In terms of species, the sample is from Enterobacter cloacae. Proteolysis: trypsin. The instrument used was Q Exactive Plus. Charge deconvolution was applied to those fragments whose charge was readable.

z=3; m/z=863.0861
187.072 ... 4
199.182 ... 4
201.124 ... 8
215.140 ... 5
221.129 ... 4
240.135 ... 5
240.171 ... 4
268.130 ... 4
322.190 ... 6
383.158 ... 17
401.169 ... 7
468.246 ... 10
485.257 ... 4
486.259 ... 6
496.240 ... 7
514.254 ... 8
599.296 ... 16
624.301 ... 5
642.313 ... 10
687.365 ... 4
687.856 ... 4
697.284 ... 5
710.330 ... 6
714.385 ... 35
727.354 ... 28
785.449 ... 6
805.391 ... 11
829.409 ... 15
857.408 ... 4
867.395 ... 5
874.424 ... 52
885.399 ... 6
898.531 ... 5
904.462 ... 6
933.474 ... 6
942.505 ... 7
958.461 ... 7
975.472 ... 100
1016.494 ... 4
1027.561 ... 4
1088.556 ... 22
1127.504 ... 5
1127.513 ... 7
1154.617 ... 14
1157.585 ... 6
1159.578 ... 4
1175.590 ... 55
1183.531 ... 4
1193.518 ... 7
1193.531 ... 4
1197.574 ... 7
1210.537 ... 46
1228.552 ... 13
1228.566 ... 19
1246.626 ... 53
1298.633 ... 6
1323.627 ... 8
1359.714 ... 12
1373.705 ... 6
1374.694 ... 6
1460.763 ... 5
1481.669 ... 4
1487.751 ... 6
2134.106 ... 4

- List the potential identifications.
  {"EGVDIQNENQTLASITFQNYFR": 0.99}

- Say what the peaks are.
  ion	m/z
b2	187.072
SI internal	201.124
TL internal	215.140
b3-H2O	268.130
y2	322.190
b4-H2O	383.158
b4	401.169
y3	485.257
a5	486.259
b5-H2O	496.240
b5	514.254
y4	599.296
b6-H2O	624.301
b6	642.313
y5-NH3	710.330
y5	727.354
precursor-NH3(3+)	857.408
b8-H2O	867.395
y6	874.424
b8	885.399
y7	975.472
y8	1088.556
b10	1127.504
y9-H2O	1157.585
y9	1175.590
b11-H2O	1210.537
b11	1228.552
y10	1246.626
b12-H2O	1323.627
y11	1359.714
y12	1460.763

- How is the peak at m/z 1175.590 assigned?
  The signal at m/z 1175.590 is annotated y9: the last 9 residues (SITFQNYFR), charge 1+.

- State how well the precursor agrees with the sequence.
  Theoretical m/z 863.0856; mass error +0.6 ppm.

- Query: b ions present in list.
  b2, b4, b5, b6, b8, b10 and b11.